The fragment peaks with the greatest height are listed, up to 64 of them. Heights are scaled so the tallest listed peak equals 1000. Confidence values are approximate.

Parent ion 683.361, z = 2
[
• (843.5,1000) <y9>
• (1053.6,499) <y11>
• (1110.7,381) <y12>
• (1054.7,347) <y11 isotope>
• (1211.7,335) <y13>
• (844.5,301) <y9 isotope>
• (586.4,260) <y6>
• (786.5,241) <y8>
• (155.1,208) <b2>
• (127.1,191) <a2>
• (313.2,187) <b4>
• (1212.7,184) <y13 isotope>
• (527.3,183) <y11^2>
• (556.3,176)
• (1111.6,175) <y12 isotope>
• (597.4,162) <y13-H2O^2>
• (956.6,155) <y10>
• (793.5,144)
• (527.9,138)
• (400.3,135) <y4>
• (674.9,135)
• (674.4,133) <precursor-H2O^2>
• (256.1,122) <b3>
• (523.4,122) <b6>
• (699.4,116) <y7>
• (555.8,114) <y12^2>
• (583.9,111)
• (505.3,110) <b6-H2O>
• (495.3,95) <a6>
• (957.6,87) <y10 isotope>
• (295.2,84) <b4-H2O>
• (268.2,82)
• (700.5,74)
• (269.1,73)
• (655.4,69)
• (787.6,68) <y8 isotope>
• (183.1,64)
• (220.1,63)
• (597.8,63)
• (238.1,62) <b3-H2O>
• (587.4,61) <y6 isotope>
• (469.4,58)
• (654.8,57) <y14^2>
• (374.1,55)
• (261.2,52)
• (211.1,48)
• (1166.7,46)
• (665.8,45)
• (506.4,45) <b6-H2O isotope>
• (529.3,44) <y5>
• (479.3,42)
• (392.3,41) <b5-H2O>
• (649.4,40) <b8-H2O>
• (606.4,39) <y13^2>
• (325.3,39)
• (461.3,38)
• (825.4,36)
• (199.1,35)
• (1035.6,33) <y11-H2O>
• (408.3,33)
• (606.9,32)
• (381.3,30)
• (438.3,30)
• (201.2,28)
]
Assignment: GPTGPIGSIGEAGPR (high)
PTMs: none
Cleavages seen: 11 of 14
Source protein: Collagen triple helix repeat (Nmar_0682, A9A489)
Residues whose order the peaks leave open: A12-R15

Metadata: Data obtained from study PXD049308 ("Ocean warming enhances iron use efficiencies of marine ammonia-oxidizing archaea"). The sample under study is from Nitrosopumilus maritimus SCM1. The peptides come from proteins digested with trypsin. Mass spectrometer: Orbitrap Fusion. Expect fragment mass errors of up to 0.5 m/z.